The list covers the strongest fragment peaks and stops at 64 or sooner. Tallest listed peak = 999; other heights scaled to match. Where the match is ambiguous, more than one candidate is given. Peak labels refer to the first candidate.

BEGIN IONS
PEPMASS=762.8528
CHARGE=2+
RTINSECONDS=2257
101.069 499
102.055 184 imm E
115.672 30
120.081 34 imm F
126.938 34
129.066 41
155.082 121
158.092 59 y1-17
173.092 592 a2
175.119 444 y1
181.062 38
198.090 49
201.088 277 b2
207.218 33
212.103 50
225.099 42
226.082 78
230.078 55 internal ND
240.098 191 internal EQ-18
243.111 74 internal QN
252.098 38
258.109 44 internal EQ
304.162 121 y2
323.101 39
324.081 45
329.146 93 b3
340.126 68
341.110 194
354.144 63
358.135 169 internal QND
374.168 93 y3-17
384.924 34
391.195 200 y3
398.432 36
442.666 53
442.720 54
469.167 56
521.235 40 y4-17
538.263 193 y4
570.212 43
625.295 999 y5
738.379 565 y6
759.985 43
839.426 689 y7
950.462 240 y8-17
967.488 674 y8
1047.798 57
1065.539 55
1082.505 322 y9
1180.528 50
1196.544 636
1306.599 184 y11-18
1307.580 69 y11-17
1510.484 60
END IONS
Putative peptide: AEQNDQTLSFSER - confident
Mods: none | Formula: C62H97N19O26 | Monoisotopic mass: 1523.6852 Da | Matched intensity: 71% | Bonds covered: 11 of 12 | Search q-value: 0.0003 | Stretches of unproven order: A1-E2

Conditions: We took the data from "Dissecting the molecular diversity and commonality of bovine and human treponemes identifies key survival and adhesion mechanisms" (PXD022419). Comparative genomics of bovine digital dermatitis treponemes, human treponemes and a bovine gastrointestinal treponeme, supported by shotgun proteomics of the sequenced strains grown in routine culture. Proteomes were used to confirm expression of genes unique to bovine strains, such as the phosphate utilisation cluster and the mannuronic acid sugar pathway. Experimental condition: material: cell pellet. The digestion used trypsin. The measurements were made on Q Exactive.